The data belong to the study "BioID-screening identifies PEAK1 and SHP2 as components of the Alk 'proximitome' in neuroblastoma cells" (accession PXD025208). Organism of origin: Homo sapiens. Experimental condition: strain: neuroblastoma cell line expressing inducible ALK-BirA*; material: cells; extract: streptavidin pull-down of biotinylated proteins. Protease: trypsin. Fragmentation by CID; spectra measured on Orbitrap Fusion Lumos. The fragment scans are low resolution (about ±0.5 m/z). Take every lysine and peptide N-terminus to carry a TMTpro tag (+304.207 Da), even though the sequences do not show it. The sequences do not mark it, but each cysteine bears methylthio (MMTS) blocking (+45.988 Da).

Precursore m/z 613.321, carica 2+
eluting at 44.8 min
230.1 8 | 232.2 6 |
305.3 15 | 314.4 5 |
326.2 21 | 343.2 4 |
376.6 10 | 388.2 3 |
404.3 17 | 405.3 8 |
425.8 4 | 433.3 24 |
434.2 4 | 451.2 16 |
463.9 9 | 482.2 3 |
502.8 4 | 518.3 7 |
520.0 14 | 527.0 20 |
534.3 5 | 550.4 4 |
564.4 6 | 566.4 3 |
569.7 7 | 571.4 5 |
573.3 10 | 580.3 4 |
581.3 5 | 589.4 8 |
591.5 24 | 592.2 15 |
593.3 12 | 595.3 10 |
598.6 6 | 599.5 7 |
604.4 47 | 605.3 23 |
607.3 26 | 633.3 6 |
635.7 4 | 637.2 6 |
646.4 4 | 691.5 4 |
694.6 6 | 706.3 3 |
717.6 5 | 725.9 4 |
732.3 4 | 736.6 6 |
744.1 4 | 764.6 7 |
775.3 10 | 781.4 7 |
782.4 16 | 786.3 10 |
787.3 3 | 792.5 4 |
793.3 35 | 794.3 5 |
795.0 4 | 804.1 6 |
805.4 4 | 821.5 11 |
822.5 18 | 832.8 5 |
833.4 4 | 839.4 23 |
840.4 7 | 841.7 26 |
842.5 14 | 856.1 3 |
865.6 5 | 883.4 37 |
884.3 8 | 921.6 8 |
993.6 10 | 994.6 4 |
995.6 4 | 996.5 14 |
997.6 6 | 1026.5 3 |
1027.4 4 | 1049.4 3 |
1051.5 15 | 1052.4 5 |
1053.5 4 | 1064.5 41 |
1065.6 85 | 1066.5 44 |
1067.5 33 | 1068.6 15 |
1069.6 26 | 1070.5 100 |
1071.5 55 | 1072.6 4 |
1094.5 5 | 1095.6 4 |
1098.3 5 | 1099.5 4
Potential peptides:
1. QSLCTPAR, 98%
Modified residues: only the fixed ones
Calculated monoisotopic mass: 1224.6280 Da
Backbone bonds with an ion: 6 of 7
Protein's organism: Homo sapiens
Neutral mass: 1224.627 Da
Assignments: prec-H2O++ at 604.4, b5 at 883.4, y7 at 793.3, b1 at 433.3, y3-NH3 at 326.2, b4 at 782.4, b7 at 1051.5, y5 at 593.3, b5 iso1 at 884.3, y7 iso1 at 794.3, b7 iso1 at 1052.4, y3 at 343.2, b1 iso1 at 434.2, y6 at 706.3